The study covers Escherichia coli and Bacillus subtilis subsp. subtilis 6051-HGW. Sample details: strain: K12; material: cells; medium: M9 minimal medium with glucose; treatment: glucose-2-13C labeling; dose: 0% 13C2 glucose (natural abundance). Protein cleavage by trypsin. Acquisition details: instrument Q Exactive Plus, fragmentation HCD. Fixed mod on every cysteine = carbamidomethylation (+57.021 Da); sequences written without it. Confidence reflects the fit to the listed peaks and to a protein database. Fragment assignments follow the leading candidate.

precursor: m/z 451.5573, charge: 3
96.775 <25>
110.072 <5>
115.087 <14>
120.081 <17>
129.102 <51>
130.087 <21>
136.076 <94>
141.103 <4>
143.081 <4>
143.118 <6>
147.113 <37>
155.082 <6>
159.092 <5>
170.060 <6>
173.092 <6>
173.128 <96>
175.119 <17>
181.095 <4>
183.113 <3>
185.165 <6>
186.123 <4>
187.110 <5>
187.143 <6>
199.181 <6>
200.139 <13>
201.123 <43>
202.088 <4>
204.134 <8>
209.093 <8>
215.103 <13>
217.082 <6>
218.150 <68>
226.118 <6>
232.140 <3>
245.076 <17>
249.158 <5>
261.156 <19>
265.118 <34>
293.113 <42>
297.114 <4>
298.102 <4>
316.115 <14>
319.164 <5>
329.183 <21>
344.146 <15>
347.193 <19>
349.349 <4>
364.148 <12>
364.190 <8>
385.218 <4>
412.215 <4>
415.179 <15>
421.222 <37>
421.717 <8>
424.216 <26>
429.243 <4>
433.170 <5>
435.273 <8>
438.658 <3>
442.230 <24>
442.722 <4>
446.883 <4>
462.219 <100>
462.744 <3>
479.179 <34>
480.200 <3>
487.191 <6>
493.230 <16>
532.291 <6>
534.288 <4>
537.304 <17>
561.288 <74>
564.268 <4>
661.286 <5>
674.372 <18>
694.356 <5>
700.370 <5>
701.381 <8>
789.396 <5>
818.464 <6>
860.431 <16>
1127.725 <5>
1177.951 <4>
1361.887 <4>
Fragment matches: 147.113 y1 +K, 218.150 y2 +A, 347.193 y3 +E, 462.219 y4 +D, 561.288 y5 +V, 674.372 y6 +L, 789.396 y7 +D, 860.431 y8 +A, 201.123 b2 +SL, 364.190 b3 +Y, 493.230 b4 +E, 564.268 b5 +A, 129.102 y1-H2O, 130.087 y1-NH3, 200.139 y2-H2O, 329.183 y3-H2O, 421.717 y8-H2O++, 183.113 b2-H2O, 661.286 b6-H2O, 173.128 a2, 215.103 internal-VD, 217.082 internal-DE-CO, 245.076 internal-DE, 265.118 internal-YE-CO, 293.113 internal-YE, 298.102 internal-EAD-H2O, 316.115 internal-EAD, 344.146 internal-VDE, 364.148 internal-YEA, 479.179 internal-YEAD, 136.076 Imm-Y
Leading candidate: SLYEADLVDEAK, confident, 99%
Mods: none; Chemical formula: C59H93N13O23; Precursor mass error: -0.5 ppm; Share of listed intensity explained: 68%; Protein: Phosphoglycerate kinase (pgk, Q8XD03); Location: 232-243; Precursor neutral mass: 1351.650 Da; Order not shown by the fragments: S1-L2
Likely interfering peptide: AANKFPAIIYGGK (3+), giving 143.081 b2, 204.134 y2, 261.156 y3, 385.218 b4, 424.216 y4, 532.291 b5, 537.304 y5